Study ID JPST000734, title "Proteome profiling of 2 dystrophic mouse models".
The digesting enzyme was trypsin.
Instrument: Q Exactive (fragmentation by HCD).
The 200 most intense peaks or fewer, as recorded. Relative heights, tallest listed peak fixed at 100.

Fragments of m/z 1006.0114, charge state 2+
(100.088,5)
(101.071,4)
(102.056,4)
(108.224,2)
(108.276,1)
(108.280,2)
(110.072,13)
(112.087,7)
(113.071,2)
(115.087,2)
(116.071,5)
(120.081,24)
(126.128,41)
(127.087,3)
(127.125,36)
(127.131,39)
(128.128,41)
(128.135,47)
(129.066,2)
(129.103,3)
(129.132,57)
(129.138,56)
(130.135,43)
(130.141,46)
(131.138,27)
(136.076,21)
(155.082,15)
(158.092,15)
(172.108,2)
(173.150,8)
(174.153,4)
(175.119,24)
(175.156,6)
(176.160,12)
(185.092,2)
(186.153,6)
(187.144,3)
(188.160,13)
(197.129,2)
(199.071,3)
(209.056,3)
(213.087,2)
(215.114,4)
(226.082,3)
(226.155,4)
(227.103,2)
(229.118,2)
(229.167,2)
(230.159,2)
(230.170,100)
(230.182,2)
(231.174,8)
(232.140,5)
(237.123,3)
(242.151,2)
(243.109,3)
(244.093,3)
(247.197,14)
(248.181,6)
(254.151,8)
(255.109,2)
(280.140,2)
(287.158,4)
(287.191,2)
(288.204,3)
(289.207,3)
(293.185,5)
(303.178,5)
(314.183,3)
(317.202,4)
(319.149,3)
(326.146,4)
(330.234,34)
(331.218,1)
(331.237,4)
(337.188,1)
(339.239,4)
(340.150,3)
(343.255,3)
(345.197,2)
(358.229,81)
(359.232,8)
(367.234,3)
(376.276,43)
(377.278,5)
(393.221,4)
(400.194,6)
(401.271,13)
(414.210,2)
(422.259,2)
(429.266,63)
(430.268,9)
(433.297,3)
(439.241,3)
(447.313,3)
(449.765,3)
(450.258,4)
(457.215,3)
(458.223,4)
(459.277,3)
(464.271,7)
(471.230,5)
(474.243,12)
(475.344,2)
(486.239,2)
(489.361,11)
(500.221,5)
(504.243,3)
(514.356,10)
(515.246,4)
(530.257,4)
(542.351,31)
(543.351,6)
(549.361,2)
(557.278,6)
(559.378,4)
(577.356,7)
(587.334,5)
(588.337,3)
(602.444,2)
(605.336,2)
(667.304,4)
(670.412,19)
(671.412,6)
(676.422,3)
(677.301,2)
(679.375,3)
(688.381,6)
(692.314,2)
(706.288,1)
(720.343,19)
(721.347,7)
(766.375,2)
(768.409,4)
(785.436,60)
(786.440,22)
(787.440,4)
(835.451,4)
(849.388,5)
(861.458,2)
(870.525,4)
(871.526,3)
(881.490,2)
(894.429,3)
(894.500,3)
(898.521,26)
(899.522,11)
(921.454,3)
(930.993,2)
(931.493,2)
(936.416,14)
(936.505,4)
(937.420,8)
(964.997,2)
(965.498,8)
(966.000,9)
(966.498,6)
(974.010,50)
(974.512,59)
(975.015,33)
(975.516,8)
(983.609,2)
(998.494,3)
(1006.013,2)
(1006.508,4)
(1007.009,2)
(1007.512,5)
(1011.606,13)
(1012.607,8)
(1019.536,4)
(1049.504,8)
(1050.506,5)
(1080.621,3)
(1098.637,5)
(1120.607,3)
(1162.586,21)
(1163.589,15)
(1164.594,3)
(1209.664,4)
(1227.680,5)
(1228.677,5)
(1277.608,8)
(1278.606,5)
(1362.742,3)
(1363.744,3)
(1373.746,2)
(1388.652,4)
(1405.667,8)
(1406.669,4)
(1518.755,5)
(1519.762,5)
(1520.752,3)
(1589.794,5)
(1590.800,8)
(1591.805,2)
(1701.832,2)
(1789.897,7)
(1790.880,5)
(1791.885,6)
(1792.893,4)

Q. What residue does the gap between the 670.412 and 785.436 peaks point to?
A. The step is 115.024; aspartate (D) has residue mass 115.027 and matches it.

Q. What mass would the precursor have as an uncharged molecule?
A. The expression (m/z − 1.00728) × 2 evaluates to 2010.008 Da.

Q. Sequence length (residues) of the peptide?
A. The peptide is 16 residues long.

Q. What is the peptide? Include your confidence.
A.
1. [+229.1629]-QALQDLLSEYM[+15.9949]GNAGR (prob. 0.99)

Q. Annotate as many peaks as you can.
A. 101.071 (imm Q) | 102.056 (imm E) | 112.087 (imm R-NH3) | 126.128 (reporter ion) | 127.125 (reporter ion) | 127.131 (reporter ion) | 128.128 (reporter ion) | 128.135 (reporter ion) | 129.066 (internal-AG) | 129.132 (reporter ion) | 129.138 (reporter ion) | 130.135 (reporter ion) | 130.141 (reporter ion) | 131.138 (reporter ion) | 136.076 (imm Y) | 158.092 (y1-NH3) | 175.119 (y1) | 215.114 (y2-NH3) | 229.118 (internal-DL) | 230.170 (whole tag) | 231.174 (whole tag M+1) | 232.140 (y2) | 242.151 (internal-LQ) | 243.109 (internal-GNA) | 244.093 (internal-QD) | 303.178 (y3) | 330.234 (a1) | 331.237 (a1 M+1) | 358.229 (b1) | 359.232 (b1 M+1) | 400.194 (y4-NH3) | 401.271 (a2) | 429.266 (b2) | 430.268 (b2 M+1) | 457.215 (y5-NH3) | 474.243 (y5) | 514.356 (a3) | 542.351 (b3) | 543.351 (b3 M+1) | 557.278 (y6-CH4SO) | 670.412 (b4) | 671.412 (b4 M+1) | 720.343 (y7-CH4SO) | 721.347 (y7-CH4SO M+1) | 768.409 (b5-NH3) | 785.436 (b5) | 786.440 (b5 M+1) | 787.440 (b5 M+2) | 849.388 (y8-CH4SO) | 870.525 (a6) | 871.526 (a6 M+1) | 881.490 (b6-NH3) | 898.521 (b6) | 899.522 (b6 M+1) | 936.416 (y9-CH4SO) | 937.420 (y9-CH4SO M+1) | 974.010 (p-CH4SO²⁺) | 974.512 (p-CH4SO²⁺ M+1) | 975.015 (p-CH4SO²⁺ M+2) | 975.516 (p-CH4SO²⁺ M+3) | 983.609 (a7) | 1006.013 (p²⁺) | 1011.606 (b7) | 1012.607 (b7 M+1) | 1049.504 (y10-CH4SO) | 1050.506 (y10-CH4SO M+1) | 1080.621 (b8-H2O) | 1098.637 (b8) | 1162.586 (y11-CH4SO) | 1163.589 (y11-CH4SO M+1) | 1164.594 (y11-CH4SO M+2) | 1209.664 (b9-H2O) | 1227.680 (b9) | 1228.677 (b9 M+1) | 1277.608 (y12-CH4SO) | 1278.606 (y12-CH4SO M+1) | 1405.667 (y13-CH4SO) | 1406.669 (y13-CH4SO M+1) | 1518.755 (y14-CH4SO) | 1519.762 (b11-H2O) | 1520.752 (b11-H2O M+1) | 1589.794 (y15-CH4SO) | 1590.800 (y15-CH4SO M+1) | 1591.805 (y15-CH4SO M+2)